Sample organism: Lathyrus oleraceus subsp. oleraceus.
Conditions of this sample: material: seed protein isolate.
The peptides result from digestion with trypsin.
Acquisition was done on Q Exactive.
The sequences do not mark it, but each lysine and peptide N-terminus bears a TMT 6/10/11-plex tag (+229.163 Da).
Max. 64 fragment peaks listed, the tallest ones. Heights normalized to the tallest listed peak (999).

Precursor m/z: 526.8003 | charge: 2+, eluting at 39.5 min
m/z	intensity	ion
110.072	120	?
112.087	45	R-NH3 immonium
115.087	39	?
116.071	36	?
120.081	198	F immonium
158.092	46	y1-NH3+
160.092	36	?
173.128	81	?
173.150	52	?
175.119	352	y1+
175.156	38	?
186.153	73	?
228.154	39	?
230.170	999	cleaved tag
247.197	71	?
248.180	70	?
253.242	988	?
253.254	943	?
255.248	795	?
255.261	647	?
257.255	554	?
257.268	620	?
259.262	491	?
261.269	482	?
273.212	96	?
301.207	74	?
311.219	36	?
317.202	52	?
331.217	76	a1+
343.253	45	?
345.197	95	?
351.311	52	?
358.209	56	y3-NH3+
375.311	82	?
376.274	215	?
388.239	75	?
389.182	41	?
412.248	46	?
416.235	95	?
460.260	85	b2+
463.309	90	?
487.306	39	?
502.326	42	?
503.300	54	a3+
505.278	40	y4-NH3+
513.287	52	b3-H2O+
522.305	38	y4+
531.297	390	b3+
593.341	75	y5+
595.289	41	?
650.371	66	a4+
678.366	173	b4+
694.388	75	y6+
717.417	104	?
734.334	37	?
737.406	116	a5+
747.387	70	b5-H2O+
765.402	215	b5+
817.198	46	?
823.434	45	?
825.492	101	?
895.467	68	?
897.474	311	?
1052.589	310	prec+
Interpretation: ETAFSIR (prob. 99%)
Theoretical neutral mass: 1051.5865 Da
Precursor mass error: -0.4 ppm
Cleavages seen: 6 of 6
Protein match: 60S ribosomal protein L17B (KIW84_071968, A0A9D4ZWK1)
Position in protein: 73-79
Species: Pisum sativum
Order not fixed by the main ion series: none